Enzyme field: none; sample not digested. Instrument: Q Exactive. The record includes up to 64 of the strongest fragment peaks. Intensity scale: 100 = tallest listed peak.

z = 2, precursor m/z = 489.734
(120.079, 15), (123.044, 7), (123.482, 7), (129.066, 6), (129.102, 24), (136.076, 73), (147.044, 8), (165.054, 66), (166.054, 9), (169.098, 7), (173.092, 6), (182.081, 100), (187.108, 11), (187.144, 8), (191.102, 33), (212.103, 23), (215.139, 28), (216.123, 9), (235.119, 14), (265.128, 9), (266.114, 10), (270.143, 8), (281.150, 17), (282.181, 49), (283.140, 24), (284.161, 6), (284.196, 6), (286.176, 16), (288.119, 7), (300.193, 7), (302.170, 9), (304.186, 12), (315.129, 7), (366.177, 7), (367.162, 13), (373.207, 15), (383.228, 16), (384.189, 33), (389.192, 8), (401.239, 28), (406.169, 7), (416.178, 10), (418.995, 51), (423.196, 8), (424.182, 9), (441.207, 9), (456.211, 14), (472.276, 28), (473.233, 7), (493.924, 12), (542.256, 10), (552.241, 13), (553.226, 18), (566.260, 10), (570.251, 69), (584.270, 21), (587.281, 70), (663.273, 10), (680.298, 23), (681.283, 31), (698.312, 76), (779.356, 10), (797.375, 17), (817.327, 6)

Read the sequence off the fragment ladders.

From precursor m/z 489.734 and charge 2+, the neutral mass comes to 977.453 Da.

b series read N-terminus first; origin at a proton (1.007):
b2 212.103: +211.096 = a gap (could be N + P, in either order)
b3 283.140: +71.037 = A
b4 384.189: +101.049 = T
b5 441.207: +57.018 = G
b6 570.251: +129.044 = E
b7 698.312: +128.061 = Q
b8 797.375: +99.063 = V
End of the b ladder to MH+ - H2O: 163.08 = Y

From these steps alone: <gap 211.096>ATGEQVY.

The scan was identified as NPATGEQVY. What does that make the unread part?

- NP: calculated 211.096, observed 211.096
Whole peptide: calculated 977.445 Da, measured 977.453.

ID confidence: firm, 99%
Peak labels: 136.076 (imm. Y) | 169.098 (internal PA) | 173.092 (internal AT) | 182.081 (y1) | 212.103 (b2) | 265.128 (b3-H2O) | 266.114 (b3-NH3) | 270.143 (internal PAT) | 281.150 (y2) | 283.140 (b3) | 288.119 (internal TGE) | 315.129 (internal GEQ) | 366.177 (b4-H2O) | 367.162 (b4-NH3) | 384.189 (b4) | 416.178 (internal TGEQ) | 423.196 (b5-H2O) | 424.182 (b5-NH3) | 441.207 (b5) | 456.211 (internal PATGE) | 542.256 (a6) | 552.241 (b6-H2O) | 553.226 (b6-NH3) | 570.251 (b6) | 584.270 (internal PATGEQ) | 680.298 (b7-H2O) | 681.283 (b7-NH3) | 698.312 (b7) | 797.375 (b8)